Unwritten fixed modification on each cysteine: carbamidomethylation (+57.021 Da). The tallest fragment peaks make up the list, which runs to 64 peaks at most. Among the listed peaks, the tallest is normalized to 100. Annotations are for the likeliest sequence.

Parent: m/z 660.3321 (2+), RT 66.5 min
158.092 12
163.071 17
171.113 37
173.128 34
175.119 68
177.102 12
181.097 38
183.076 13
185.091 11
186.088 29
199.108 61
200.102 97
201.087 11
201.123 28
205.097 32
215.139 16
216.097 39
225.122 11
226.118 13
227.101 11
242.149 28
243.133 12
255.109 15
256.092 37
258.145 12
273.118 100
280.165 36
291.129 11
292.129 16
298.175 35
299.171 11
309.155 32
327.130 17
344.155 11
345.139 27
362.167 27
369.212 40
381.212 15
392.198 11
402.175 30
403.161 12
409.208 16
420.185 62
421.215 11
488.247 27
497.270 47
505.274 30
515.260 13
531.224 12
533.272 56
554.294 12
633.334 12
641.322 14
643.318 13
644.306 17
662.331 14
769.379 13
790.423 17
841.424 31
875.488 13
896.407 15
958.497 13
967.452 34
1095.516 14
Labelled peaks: 163.071: y2 +GS, 291.129: y3 +Q, 362.167: y4 +A, 205.097: b2 +FG, 292.129: b3 +S, 420.185: b4 +Q, 533.272: b5 +I, 958.497: b9, 273.118: y3-H2O, 344.155: y4-H2O, 345.139: y4-NH3, 641.322: y7-H2O, 769.379: y8-H2O, 402.175: b4-H2O, 403.161: b4-NH3, 515.260: b5-H2O, 643.318: b6-H2O, 644.306: b6-NH3, 841.424: b8-H2O, 177.102: a2, 505.274: a5, 280.165: int. PTV-H2O, 298.175: int. PTV, 299.171: int. VAQ, 369.212: int. PTVA, 497.270: int. PTVAQ, 554.294: int. PTVAQG
Match: FGSQIQPTVAQGS
Confidence in the match: 99%
Error: -1.6 ppm
Share of listed intensity explained: 45%
Protein match: Oligopeptide ABC transporter, ATP-binding protein (SPO1213, Q5LU45)
Protein's organism: Ruegeria pomeroyi
Residues whose order the peaks leave open: F1-G2, Q6-V9, G12-S13

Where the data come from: Organisms in this study: Alteromonas macleodii and Ruegeria pomeroyi DSS-3. Experimental condition: strain: DSS-3; material: cells; medium: acetate. Protease for the digest: trypsin. Measurements were performed with Orbitrap Fusion as the instrument.